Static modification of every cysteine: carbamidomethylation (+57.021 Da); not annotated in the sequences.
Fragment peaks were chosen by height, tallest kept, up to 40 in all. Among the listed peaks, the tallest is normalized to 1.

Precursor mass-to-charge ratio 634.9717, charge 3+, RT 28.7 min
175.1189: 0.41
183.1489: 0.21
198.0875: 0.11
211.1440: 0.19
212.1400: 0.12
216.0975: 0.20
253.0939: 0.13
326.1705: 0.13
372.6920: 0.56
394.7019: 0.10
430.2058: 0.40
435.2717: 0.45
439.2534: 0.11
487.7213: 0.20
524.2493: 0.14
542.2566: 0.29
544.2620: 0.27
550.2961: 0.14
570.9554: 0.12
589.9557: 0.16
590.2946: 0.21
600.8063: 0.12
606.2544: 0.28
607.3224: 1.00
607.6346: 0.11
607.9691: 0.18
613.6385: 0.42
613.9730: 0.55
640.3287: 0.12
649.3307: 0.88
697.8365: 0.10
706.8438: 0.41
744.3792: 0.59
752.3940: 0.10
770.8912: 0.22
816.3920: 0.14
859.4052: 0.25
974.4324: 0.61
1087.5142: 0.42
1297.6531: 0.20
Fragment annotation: y1+ = 175.1189; y3+ = 435.2717; y4+ = 550.2961; y5+ = 607.3224; y6+ = 744.3792; y6++ = 372.6920; y7+ = 859.4052; y7++ = 430.2058; y8+ = 974.4324; y8++ = 487.7213; y9+ = 1087.5142; y9++ = 544.2620; y10++ = 600.8063; y11+ = 1297.6531; y11++ = 649.3307; y12++ = 706.8438; y13++ = 770.8912; b3+ = 216.0975; b6+ = 606.2544; b8+ = 816.3920; y5-NH3+ = 590.2946; y11-H2O++ = 640.3287; y12-H2O++ = 697.8365; b3-H2O+ = 198.0875; b6-CH4SO+ = 542.2566; b8-CH4SO+ = 752.3940; p-CH4SO+++ = 613.6385; int(PL-CO) = 183.1489; int(PL) = 211.1440; int(DH) = 253.0939; int(DPL) = 326.1705; int(DPLL) = 439.2534; p-CH4SO+++ isotope = 613.9730
Likeliest peptide: AGSM[Oxidation]KDPLLDDHGDFIR
Confidence in the match: 0.99
Modifications: oxidation on M4 | Chemical formula: C81H127N23O28S | Explained intensity: 92% | Neutral mass: 1901.893 Da | Order not fixed by the main ion series: A1-S3, F15-I16

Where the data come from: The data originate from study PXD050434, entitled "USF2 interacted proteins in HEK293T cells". Biological source: Homo sapiens. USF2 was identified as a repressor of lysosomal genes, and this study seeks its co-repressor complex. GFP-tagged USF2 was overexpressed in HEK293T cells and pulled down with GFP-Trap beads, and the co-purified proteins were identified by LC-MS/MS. Digest: trypsin. Measured on Orbitrap Exploris 240 (HCD).